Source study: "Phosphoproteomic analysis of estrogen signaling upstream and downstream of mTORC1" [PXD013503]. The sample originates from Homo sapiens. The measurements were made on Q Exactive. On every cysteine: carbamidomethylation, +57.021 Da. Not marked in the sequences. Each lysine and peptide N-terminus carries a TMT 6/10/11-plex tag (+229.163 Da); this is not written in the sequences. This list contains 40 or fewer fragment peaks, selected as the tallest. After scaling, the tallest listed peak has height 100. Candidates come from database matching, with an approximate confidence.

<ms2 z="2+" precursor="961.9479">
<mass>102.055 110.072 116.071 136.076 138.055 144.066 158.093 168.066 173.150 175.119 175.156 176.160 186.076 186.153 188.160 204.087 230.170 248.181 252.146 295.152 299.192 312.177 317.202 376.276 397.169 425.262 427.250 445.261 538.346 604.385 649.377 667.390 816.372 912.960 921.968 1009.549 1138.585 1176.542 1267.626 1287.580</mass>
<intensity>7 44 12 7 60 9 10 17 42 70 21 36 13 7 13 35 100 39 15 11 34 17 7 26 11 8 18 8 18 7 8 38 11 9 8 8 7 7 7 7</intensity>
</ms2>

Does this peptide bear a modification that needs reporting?
Yes. Present: phosphorylation on S1.

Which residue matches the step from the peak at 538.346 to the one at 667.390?
For a gap of 129.044, the match is glutamate (E), with residue mass 129.043.

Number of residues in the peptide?
Peptide length = 13 residues.

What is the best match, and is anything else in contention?
S[Phospho]QMEEVQDELIHR (prob. 99%)

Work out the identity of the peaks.
- 230.170: cleaved tag
- 175.119: y1
- 110.072: imm H
- 667.390: y5
- 427.250: b2-H3PO4
- 538.346: y4
- 312.177: y2
- 397.169: b1
- 295.152: y2-NH3
- 816.372: b5-H3PO4
- 158.093: y1-NH3
- 912.960: precursor-H3PO4 2+
- 649.377: y5-H2O
- 1009.549: y8
- 425.262: y3
- 1287.580: b9-H3PO4
- 102.055: imm E
- 1267.626: y10
- 1138.585: y9

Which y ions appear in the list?
y1, y2, y3, y4, y5, y8, y9 and y10.

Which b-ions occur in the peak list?
b1.

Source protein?
Epidermal growth factor receptor kinase substrate 8 (EPS8, Q12929), residues 685 to 697.